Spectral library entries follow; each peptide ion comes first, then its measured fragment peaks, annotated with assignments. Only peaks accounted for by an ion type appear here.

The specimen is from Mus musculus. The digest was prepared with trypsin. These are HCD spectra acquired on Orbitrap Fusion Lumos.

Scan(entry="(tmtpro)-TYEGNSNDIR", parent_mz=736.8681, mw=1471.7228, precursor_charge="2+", x=[158.092,175.119,271.176,288.203,305.214,386.203,406.262,569.325,698.367,701.320,755.389,775.369,869.430,904.412,1067.474,1185.533], ab=[3,24,6,100,9,3,10,5,7,3,5,13,5,4,6,9], annotation=["y1-NH3","y1","y2-NH3","y2","intact tag","y3-NH3","b1","b2","b3","y6-NH3","b4","y7","b5","y8","y9","b8"])
Estimated confidence: 99%

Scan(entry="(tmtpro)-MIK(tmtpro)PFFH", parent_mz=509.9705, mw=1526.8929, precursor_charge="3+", x=[110.071,120.081,156.077,217.133,245.128,285.134,303.145,305.214,408.259,436.255,491.324,547.266,549.338,613.384,686.917], ab=[38,28,100,9,9,10,23,19,5,28,96,15,16,36,7], annotation=["imm H","imm F","y1","internal PF-CO","internal PF","y2-H2O","y2","intact tag","a1","b1","b3^2","y4","b2","b5^2","b6^2"])
Estimated confidence: 98%

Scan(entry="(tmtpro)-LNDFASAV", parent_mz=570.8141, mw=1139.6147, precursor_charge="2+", x=[118.086,120.081,141.066,159.076,189.123,305.214,390.303,418.298,532.341,647.367,766.440,794.435,865.472,934.492,952.502], ab=[5,52,2,11,8,7,2,13,11,100,5,19,7,12,2], annotation=["y1","imm F","internal AS-H2O","internal AS","y2","intact tag","a1","b1","b2","b3","a4","b4","b5","b6-H2O","b6"])
Estimated confidence: 99%